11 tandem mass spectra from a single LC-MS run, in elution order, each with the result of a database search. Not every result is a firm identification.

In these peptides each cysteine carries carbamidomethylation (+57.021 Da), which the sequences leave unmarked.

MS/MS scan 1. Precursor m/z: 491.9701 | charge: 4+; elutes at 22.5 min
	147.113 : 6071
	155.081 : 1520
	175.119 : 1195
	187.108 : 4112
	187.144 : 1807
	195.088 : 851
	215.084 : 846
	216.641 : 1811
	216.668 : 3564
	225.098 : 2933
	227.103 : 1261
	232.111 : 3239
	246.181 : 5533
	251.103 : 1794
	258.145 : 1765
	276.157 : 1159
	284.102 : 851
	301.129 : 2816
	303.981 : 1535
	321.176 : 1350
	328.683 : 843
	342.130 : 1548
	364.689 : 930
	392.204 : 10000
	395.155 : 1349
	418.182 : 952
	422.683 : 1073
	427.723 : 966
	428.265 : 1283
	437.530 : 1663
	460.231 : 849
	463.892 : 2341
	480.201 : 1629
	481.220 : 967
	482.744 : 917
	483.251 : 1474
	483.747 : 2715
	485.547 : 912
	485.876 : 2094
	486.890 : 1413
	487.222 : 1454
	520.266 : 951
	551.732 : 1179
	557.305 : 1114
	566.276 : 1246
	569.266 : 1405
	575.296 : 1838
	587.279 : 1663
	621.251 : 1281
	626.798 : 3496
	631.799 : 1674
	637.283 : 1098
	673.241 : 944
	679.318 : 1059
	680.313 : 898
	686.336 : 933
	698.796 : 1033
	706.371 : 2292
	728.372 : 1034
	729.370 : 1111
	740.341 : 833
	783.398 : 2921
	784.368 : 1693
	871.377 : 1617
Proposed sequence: CVM(+15.99)AQYNRHDSPEDVK
Assignment confidence: 0.90
PTMs: oxidation on M3 | Monoisotopic mass: 1963.8516 Da | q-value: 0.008 | Protein: Stress-induced-phosphoprotein 1 (STIP1, Q3ZBZ8) | Species: Bos taurus
Explained peaks: 147.113 (y1); 232.111 (a2); 246.181 (y2); 569.266 (y14^3+); 680.313 (y11^2+)

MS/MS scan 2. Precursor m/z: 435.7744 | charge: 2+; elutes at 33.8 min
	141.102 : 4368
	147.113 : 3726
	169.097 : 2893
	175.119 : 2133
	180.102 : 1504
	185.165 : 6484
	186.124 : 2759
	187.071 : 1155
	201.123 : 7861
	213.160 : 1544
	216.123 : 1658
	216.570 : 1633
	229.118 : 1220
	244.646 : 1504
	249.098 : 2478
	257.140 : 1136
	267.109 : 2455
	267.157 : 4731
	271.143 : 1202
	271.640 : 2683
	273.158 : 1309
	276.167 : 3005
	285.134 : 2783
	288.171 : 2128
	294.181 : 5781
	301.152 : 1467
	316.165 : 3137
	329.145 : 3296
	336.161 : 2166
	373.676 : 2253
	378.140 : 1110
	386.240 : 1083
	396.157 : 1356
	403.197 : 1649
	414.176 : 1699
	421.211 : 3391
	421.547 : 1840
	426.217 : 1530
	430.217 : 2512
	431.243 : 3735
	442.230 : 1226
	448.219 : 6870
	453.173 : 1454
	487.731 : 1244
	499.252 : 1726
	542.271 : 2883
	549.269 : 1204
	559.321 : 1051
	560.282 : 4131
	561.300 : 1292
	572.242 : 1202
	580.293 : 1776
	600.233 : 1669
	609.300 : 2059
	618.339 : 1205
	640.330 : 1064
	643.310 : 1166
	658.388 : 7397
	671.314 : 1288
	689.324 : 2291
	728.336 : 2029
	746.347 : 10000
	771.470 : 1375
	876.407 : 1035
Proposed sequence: VIVNNALK
Assignment confidence: 0.90
PTMs: none | Monoisotopic mass: 869.5335 Da | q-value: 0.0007 | Protein: Sad1 and UNC84 domain containing 1 (SUN1, A0AAA9TPL0) | Species: Bos taurus
Explained peaks: 147.113 (y1); 185.165 (a2); 213.160 (b2); 386.240 (y7^2+); 559.321 (y5); 658.388 (y6); 771.470 (y7)

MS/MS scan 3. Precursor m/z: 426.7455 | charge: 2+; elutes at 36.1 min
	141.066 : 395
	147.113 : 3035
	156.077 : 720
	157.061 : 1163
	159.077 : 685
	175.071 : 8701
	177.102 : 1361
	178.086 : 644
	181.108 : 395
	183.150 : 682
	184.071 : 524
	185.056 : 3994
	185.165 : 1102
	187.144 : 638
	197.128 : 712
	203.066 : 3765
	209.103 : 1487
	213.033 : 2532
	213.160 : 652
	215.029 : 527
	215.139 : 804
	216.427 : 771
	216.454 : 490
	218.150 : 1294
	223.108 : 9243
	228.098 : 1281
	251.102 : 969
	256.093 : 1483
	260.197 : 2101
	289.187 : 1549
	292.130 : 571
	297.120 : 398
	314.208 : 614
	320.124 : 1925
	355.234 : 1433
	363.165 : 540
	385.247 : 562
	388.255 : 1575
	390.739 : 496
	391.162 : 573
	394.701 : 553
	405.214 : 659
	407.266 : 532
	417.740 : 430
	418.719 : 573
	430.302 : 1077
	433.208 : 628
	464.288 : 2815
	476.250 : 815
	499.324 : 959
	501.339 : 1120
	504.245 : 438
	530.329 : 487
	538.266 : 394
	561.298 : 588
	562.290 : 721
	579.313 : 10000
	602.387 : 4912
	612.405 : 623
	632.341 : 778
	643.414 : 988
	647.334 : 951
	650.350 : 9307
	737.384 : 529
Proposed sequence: SYTLVAAK
Assignment confidence: 0.99
PTMs: none | Monoisotopic mass: 851.4753 Da | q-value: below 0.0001 | Protein: Protein 4.1 (EPB41L2, A0A3Q1LWK1) | Species: Bos taurus
Explained peaks: 147.113 (y1); 218.150 (y2); 223.108 (a2); 251.102 (b2); 289.187 (y3); 314.208 (internal TLV); 355.234 (internal LVAA); 385.247 (internal TLVA); 388.255 (y4); 417.740 (parent-18^2+); 501.339 (y5); 602.387 (y6)

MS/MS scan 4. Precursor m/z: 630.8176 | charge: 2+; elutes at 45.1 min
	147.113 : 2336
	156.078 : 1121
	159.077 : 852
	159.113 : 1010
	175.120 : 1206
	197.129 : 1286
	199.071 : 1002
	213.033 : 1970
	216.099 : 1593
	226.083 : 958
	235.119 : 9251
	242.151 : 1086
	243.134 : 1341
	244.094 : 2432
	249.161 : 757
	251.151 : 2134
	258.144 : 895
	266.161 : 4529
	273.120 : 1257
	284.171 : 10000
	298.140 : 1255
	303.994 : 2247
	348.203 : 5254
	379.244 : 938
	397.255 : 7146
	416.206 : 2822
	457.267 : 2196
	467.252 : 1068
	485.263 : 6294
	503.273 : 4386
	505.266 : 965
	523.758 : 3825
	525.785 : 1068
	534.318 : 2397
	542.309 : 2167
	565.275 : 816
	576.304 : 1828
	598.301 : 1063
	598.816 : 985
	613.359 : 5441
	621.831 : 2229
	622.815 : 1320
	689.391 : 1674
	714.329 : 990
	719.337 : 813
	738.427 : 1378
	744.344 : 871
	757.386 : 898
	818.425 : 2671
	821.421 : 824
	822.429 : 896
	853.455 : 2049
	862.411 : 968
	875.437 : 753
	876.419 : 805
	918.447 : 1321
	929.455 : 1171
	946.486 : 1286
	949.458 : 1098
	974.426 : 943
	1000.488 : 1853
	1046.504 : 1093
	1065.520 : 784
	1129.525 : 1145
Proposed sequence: TGNIRPVDM(+15.99)EI
Assignment confidence: 0.90
PTMs: oxidation on M9 | Monoisotopic mass: 1259.6180 Da | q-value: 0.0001 | Protein: Growth arrest-specific protein 7 (GAS7, A0A3Q1M5P1) | Species: Bos taurus
Explained peaks: 159.077 (b2); 243.134 (y2-18); 273.120 (b3); 542.309 (b5); 565.275 (b10^2+); 598.816 (parent-64^2+); 719.337 (y6); 738.427 (b7); 853.455 (b8); 875.437 (y7); 1000.488 (b9); 1129.525 (b10)

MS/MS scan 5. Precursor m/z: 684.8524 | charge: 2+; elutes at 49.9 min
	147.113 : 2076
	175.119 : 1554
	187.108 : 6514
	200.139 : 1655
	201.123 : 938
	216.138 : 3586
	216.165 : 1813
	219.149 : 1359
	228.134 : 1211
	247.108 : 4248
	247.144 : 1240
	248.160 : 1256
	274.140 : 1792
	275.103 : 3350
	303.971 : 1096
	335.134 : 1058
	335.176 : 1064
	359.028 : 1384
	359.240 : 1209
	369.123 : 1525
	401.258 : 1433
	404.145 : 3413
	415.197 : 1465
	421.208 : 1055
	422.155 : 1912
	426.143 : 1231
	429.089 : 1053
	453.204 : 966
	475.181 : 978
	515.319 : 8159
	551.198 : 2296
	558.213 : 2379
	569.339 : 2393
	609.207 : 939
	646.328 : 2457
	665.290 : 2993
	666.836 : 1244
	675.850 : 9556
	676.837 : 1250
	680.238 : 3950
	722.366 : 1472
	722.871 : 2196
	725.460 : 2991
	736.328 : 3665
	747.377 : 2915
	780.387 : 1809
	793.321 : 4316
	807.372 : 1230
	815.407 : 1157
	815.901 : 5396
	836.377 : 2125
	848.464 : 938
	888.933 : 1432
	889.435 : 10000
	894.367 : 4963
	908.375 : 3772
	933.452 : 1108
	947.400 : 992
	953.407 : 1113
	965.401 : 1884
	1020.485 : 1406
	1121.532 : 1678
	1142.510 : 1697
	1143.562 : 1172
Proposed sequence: QPCGSNPLPGLTK
Assignment confidence: 0.90
PTMs: only the fixed ones | Monoisotopic mass: 1367.6867 Da | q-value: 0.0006 | Protein: Latent-transforming growth factor beta-binding protein 3 (LTBP3, A0AAA9SMP2) | Species: Bos taurus
Explained peaks: 147.113 (y1); 248.160 (y2); 369.123 (b3-17); 426.143 (b4-17); 515.319 (y5); 675.850 (parent-18^2+); 725.460 (y7); 836.377 (b8-18); 1121.532 (b11); 1143.562 (y11)
Apparently also in the isolation window: VFTSWTGGGAAASR (2+, m/z 684.34): 175.119 (y1); 247.144 (b2); 646.328 (y8); 747.377 (y9); 933.452 (y10); 1020.485 (y11)

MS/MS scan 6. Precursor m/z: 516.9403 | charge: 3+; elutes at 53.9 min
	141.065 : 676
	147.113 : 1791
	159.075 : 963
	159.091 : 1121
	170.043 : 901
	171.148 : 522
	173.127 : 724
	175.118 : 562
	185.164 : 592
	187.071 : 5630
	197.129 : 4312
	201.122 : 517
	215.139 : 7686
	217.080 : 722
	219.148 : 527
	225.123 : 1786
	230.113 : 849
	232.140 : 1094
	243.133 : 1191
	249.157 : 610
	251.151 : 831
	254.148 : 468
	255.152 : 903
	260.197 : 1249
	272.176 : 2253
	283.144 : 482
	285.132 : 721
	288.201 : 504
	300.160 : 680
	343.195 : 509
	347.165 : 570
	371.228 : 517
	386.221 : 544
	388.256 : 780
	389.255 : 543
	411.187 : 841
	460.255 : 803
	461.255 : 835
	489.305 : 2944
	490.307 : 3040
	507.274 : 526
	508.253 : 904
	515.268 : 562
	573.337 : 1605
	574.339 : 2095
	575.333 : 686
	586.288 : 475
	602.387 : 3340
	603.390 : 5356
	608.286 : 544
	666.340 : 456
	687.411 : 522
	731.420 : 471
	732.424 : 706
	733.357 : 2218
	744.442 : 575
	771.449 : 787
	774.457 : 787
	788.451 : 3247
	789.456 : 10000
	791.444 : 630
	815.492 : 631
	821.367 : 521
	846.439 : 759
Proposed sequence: LHISPAYTEVQYK
Assignment confidence: 0.55
Next best: none of these, 0.45
Explained peaks: 147.113 (y1); 251.151 (b2); 666.340 (y5)

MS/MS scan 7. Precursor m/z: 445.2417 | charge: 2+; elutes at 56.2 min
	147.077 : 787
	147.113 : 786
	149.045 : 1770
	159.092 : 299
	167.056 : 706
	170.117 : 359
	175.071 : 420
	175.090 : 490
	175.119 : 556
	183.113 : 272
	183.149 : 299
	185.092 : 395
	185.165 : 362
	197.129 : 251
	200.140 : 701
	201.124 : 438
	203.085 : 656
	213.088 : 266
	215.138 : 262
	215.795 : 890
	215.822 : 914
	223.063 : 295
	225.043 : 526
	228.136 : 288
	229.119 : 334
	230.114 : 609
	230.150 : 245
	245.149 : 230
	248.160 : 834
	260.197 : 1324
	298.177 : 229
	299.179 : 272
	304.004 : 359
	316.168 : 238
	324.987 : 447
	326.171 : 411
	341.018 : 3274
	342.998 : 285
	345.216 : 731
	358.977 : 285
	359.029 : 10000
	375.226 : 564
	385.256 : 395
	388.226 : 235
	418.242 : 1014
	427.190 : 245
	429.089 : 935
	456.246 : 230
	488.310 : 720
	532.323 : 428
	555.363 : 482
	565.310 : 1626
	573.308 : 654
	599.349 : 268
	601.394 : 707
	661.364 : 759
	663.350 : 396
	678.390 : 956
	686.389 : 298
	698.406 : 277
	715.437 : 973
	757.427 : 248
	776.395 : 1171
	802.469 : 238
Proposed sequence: IDEFPIR
Assignment confidence: 0.90
PTMs: none | Monoisotopic mass: 888.4705 Da | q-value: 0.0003 | Protein: GRC5 (PHF2, A0AAA9SP28) | Species: Bos taurus
Explained peaks: 175.119 (y1); 201.124 (a2); 229.119 (b2); 385.256 (y3); 532.323 (y4); 661.364 (y5); 776.395 (y6)
Apparently also in the isolation window: SSNLLDLK (2+, m/z 445.25): 147.113 (y1); 175.071 (b2); 260.197 (y2); 375.226 (y3); 488.310 (y4); 601.394 (y5); 715.437 (y6); 802.469 (y7)

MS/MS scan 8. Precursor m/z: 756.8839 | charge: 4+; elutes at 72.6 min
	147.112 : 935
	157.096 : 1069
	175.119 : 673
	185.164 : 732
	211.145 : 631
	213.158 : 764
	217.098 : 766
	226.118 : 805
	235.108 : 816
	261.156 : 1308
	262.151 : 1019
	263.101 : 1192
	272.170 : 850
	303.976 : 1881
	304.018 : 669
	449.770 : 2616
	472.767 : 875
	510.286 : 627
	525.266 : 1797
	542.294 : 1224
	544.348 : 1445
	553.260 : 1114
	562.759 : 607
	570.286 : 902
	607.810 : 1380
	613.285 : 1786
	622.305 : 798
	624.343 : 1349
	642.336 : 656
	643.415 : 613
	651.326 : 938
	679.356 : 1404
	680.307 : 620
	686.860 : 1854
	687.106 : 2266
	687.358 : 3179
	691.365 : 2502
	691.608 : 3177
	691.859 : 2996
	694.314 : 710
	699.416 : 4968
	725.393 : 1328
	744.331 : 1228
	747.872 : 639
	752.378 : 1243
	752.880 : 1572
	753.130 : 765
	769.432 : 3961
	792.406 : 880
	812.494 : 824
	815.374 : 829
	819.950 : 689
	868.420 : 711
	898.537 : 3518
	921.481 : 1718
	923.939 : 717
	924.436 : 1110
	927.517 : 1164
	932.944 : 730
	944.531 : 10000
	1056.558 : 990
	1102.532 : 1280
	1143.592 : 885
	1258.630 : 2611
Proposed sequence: FDPYEHEALFHTPVEGKEPGTVALVNK
Assignment confidence: 0.90
PTMs: none | Monoisotopic mass: 3023.5029 Da | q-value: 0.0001 | Protein: GrpE protein homolog 1, mitochondrial (GRPEL1, Q3SZC1) | Species: Bos taurus
Explained peaks: 147.112 (y1); 235.108 (a2); 261.156 (y2); 263.101 (b2); 449.770 (y9^2+); 544.348 (y5); 643.415 (y6); 744.331 (b12^2+); 752.378 (parent-18^4+); 769.432 (y15^2+); 819.950 (y16^2+); 898.537 (y9); 921.481 (y25^3+)

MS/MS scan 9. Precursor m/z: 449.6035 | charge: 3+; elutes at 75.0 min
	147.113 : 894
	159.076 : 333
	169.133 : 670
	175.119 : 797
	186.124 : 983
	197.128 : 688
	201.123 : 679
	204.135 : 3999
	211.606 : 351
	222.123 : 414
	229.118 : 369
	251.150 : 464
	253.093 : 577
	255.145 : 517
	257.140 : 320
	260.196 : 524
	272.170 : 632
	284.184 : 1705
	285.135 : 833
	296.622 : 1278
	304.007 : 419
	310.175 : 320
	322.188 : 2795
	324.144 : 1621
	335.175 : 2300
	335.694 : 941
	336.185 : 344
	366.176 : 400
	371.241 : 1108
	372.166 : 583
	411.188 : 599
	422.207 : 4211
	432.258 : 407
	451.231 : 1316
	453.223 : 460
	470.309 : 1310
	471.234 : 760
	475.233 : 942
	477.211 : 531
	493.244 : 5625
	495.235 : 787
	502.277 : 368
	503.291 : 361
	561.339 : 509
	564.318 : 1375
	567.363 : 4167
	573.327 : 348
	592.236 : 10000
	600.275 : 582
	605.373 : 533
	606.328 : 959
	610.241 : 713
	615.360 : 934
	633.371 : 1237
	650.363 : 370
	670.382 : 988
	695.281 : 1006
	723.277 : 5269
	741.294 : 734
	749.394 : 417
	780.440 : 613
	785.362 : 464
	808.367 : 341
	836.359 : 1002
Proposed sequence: ALHPTIFPVVPR
Assignment confidence: 0.99
PTMs: none | Monoisotopic mass: 1345.7870 Da | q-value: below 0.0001 | Protein: Long-chain-fatty-acid--CoA ligase (ACSL6, A0A3Q1NEA4) | Species: Bos taurus
Explained peaks: 175.119 (y1); 186.124 (y3^2+); 255.145 (y2-17); 272.170 (y2); 284.184 (y5^2+); 322.188 (b3); 371.241 (y3); 470.309 (y4); 502.277 (b5-18); 567.363 (y5); 573.327 (y10-17^2+); 605.373 (a6); 615.360 (b6-18); 633.371 (b6); 780.440 (b7)
Apparently also in the isolation window: HFSVEGQLEFR (3+, m/z 450.23): 285.135 (b2); 372.166 (b3); 451.231 (y3); 471.234 (b4); 564.318 (y4); 600.275 (b5); 749.394 (y6); 785.362 (b7)

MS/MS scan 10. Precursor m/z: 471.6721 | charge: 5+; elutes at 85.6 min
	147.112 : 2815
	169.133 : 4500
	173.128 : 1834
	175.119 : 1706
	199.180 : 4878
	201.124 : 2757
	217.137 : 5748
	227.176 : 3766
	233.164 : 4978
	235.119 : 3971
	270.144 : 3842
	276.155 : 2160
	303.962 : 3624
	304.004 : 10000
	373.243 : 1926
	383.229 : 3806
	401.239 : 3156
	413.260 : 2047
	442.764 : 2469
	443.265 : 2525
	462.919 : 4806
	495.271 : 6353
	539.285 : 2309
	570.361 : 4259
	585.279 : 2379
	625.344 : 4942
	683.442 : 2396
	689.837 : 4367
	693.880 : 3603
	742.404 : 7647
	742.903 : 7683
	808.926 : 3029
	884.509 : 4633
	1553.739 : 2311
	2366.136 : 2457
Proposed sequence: LSSLIIIMPHHVEPLERLEK
Assignment confidence: 0.90
PTMs: none | Monoisotopic mass: 2353.3192 Da | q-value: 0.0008 | Protein: Serpin H1 (SERPINH1, Q2KJH6) | Species: Bos taurus
Explained peaks: 147.112 (y1); 173.128 (a2); 199.180 (internal LI-28); 201.124 (b2); 227.176 (internal LI); 235.119 (internal PH); 270.144 (b3-18); 276.155 (y2); 373.243 (a4); 383.229 (b4-18); 401.239 (b4); 442.764 (y7^2+); 443.265 (y7^2+ isotope); 462.919 (y11^3+); 495.271 (y12^3+); 625.344 (y10^2+); 693.880 (y11^2+); 742.404 (y12^2+); 742.903 (y12^2+ isotope); 884.509 (y7)

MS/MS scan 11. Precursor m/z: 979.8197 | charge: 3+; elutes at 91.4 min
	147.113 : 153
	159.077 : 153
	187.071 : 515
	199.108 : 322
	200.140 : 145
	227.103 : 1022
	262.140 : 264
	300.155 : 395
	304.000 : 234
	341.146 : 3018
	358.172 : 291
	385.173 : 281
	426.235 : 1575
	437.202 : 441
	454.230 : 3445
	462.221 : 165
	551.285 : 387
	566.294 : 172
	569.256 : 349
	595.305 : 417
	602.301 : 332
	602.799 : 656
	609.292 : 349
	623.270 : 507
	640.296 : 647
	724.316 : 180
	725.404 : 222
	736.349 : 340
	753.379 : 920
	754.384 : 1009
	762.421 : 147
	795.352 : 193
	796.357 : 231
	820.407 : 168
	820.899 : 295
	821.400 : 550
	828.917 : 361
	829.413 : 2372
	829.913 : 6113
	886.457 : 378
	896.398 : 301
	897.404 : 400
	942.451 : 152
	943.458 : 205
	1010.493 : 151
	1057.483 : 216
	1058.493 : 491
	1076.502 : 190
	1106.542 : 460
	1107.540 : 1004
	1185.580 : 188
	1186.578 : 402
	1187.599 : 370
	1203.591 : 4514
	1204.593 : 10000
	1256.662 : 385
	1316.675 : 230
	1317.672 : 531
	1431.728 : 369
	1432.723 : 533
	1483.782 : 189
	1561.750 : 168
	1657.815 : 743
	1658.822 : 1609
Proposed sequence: VSEHIPVYQQEENQPDVWTLLNGNK
Assignment confidence: 0.60
Next best: none of these, 0.40
Explained peaks: 147.113 (y1); 566.294 (b5); 762.421 (b7); 1186.578 (y20^2+); 1256.662 (y11)
Apparently also in the isolation window: DAIPENLPPLTADFAEDK (2+, m/z 978.48): 187.071 (b2); 262.140 (y2); 300.155 (b3); 462.221 (y4); 609.292 (y5); 640.296 (b6); 724.316 (y6); 753.379 (b7); 795.352 (y7); 896.398 (y8); 1106.542 (y10); 1203.591 (y11); 1316.675 (y12)

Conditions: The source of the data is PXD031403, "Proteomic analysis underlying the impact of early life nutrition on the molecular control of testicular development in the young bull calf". Biological source: Bos taurus. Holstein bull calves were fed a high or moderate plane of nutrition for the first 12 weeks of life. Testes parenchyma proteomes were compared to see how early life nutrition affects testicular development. The sample: material: testes parenchyma. Proteolysis: trypsin. The peptide ions were fragmented by HCD; the mass spectrometer was Q Exactive.